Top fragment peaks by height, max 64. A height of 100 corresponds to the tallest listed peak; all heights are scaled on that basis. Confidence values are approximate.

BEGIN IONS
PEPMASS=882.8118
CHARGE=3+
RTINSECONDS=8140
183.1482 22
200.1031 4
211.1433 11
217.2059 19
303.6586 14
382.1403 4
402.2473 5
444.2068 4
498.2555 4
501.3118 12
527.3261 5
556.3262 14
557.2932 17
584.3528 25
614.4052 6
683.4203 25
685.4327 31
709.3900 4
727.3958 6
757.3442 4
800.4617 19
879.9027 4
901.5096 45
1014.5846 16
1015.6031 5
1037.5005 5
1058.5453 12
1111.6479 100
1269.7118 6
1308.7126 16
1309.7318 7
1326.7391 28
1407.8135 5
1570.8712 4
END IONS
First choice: LGLPSSTAISMYVGGTPLTDALVNLR (90%)
PTMs: none
Formula: C117H196N30O37S
Theoretical neutral mass: 2645.4098 Da
Matched intensity: 77%
Cleavages seen: 12 of 25
Source protein: YfhO family protein (IGS65_007115, A0AAX1K1C3)
Residues: 589-614
Protein's organism: Streptococcus mutans
Precursor neutral mass: 2645.414 Da
Peak labels: 183.1482 int LP-CO, 211.1433 int LP, 382.1403 int SMY, 402.2473 y3, 444.2068 int PSSTA, 498.2555 int PLTDA, 501.3118 y4, 556.3262 y10²⁺, 557.2932 int PSSTAI, 614.4052 y5, 685.4327 y6, 709.3900 b8-H2O, 727.3958 b8, 800.4617 y7, 901.5096 y8, 1014.5846 y9, 1058.5453 b11, 1111.6479 y10, 1269.7118 y12, 1308.7126 y13-H2O, 1326.7391 y13, 1407.8135 y14-H2O, 1570.8712 y15-H2O

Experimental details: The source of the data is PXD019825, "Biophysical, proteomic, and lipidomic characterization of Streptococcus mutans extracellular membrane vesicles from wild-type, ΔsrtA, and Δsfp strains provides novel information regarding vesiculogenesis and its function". The sample originates from Streptococcus mutans serotype C. Sample details: material: cytoplasmic membrane; medium: Terleckyj defined medium; genotype: wild type. Proteins were digested with trypsin. Data acquired on Q Exactive HF.